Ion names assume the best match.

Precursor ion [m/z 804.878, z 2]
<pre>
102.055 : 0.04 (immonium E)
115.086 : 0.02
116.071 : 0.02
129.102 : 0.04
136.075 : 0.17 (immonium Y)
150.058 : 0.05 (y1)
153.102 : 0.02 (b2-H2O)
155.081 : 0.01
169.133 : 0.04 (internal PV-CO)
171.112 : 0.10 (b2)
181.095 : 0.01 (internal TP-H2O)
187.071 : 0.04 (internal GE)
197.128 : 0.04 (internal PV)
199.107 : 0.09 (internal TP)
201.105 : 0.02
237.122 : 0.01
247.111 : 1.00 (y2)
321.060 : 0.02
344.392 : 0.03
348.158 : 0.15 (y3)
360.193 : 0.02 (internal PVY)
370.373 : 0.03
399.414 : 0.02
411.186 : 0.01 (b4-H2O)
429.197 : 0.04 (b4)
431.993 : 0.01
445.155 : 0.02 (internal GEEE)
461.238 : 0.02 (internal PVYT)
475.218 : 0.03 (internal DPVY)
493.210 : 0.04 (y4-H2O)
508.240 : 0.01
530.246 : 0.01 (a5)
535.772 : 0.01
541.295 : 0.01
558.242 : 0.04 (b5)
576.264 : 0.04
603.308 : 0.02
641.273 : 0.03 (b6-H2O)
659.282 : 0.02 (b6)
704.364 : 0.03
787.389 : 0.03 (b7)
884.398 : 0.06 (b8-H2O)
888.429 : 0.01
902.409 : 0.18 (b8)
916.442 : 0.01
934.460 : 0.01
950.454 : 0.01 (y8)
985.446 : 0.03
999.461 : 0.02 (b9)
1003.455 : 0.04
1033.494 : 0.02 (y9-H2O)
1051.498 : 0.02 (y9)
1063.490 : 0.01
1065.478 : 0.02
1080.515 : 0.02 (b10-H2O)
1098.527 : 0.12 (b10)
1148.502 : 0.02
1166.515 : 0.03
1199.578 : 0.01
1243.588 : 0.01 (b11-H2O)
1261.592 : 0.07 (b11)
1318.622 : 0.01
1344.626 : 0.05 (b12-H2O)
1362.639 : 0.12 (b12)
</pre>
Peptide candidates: {"LGEEETKDPVYTPM": "very strong"}
Mods: none; Calculated monoisotopic mass: 1607.7389 Da; Explained intensity: 82%; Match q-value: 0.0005; From protein: DNA polymerase (2, P03680); Residues: 416-429; Precursor neutral mass: 1607.741 Da; Peptide ends: one end was not made by the enzyme; Order not shown by the fragments: L1-G2

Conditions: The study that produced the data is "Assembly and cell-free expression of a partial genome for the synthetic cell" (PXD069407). Conditions of this sample: material: cell-free expression reaction (PURE system); time: 16 h at 37 °C; extract: tryptic digest. The sample was digested using trypsin. Data acquired on Q Exactive.